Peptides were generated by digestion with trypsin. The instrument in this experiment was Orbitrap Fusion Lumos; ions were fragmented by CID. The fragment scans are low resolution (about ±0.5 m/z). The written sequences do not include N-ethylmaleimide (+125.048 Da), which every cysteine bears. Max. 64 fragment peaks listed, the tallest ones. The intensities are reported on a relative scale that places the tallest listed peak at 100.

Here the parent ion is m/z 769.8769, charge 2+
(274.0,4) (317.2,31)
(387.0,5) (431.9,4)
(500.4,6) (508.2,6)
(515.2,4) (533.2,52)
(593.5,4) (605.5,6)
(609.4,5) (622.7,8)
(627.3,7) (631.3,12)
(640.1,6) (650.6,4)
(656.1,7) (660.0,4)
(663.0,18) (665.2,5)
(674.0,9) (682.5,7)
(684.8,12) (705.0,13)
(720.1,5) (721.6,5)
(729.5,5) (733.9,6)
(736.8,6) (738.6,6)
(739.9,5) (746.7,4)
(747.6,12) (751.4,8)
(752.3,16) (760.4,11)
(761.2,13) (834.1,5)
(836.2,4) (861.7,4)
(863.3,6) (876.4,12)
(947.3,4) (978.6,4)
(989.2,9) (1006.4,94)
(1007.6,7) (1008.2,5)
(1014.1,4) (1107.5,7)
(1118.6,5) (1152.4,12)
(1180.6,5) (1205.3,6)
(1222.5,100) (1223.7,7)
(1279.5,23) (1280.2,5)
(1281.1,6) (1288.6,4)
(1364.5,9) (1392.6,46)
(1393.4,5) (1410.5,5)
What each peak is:
317.2 y3 +GIK
533.2 y5 +TD
876.4 y9
1152.4 y11 +LY
387.0 b3 +RTE
1006.4 b9
1107.5 b10 +T
1222.5 b11 +D
1279.5 b12 +G
1392.6 b13 +I
515.2 y5-H2O
989.2 b9-NH3
631.3 y6-NH3 or b12-H2O²⁺
1364.5 y13-H2O or a13
1007.6 b9 13C
Top candidate: RTELYGNGDTDGIK
ID confidence: confident
Molecular formula: C64H103N19O25
Mass error: +1.3 ppm